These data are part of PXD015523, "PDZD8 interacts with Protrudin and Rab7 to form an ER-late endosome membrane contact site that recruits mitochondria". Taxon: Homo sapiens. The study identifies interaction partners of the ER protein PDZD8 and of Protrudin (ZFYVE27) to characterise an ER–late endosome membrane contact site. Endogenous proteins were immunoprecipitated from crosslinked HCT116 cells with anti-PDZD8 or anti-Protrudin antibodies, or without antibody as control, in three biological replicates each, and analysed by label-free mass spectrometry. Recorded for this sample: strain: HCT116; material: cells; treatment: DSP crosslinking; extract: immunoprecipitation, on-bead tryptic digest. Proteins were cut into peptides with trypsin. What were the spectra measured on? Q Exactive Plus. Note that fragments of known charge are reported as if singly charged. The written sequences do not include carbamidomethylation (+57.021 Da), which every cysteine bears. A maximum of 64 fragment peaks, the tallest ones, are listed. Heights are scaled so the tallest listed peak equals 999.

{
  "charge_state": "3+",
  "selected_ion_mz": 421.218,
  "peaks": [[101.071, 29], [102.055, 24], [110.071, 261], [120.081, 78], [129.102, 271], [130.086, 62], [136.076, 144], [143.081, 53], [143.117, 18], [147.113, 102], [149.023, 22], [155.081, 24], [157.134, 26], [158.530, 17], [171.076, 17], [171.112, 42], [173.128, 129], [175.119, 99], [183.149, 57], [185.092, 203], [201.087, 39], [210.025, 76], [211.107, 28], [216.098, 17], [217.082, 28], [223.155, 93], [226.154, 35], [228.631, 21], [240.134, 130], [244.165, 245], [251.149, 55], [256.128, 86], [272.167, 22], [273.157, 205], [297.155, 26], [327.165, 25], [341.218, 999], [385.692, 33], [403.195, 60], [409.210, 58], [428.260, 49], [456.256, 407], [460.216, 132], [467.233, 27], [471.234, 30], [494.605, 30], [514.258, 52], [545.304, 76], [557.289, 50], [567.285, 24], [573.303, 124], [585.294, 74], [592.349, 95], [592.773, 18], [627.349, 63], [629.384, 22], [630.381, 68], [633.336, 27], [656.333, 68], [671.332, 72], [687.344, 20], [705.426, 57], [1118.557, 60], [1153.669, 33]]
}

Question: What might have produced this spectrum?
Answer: EKYGINTDPPK
Certainty: 0.99
Runners-up: -

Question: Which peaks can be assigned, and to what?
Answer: 147.113 y1 | 244.165 y2 | 341.218 y3 | 171.112 y3++ | 557.289 y5 | 671.332 y6 | 211.107 b3++ | 129.102 y1-H2O | 130.086 y1-NH3 | 226.154 y2-H2O | 327.165 y6-H2O++ | 240.134 b2-H2O | 403.195 b3-H2O | 460.216 b4-H2O | 573.303 b5-H2O | 687.344 b6-H2O | 102.055 a1 | 216.098 internal NT | 217.082 internal TD | 136.076 imm. Y

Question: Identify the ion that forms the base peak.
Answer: m/z 341.218, ion y3, the last 3 residues (PPK), charge 1+.